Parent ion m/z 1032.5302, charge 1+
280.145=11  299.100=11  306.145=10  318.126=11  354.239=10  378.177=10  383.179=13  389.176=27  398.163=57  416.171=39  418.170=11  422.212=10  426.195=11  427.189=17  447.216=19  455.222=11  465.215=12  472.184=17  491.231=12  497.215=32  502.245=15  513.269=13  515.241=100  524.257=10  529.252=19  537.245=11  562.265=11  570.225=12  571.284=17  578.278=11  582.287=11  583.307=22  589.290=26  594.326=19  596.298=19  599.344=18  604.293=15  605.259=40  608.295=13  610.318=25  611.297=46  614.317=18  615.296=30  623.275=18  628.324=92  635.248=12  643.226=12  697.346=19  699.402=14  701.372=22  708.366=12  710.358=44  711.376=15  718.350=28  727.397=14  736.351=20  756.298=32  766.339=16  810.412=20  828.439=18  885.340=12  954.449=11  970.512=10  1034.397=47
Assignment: DNSVVIVTW, 0.99
Mods: none
Chemical formula: C47H73N11O15
Share of listed intensity explained: 37%
Source protein: Guanine nucleotide exchange factor subunit RIC1 (RIC1, Q4ADV7)
Taxon: Homo sapiens
Residues the ladder does not order: D1-V4
Annotation: 306.145 = y2 | 398.163 = b4-H2O | 416.171 = b4 | 515.241 = b5 | 599.344 = y5-H2O | 610.318 = b6-H2O | 611.297 = b6-NH3 | 628.324 = b6 | 699.402 = a7 | 710.358 = b7-NH3 | 727.397 = b7 | 810.412 = b8-H2O | 828.439 = b8

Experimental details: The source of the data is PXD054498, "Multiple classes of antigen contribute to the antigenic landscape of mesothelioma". This sample is of Homo sapiens origin. The sample: material: pleural effusion cells; clinical group: epithelioid malignant pleural mesothelioma; extract: HLA class I peptides (W6/32 immunoprecipitation). Digestion protocol: none (no protease). Mass spectrometer: Bruker Daltonics timsTOF series.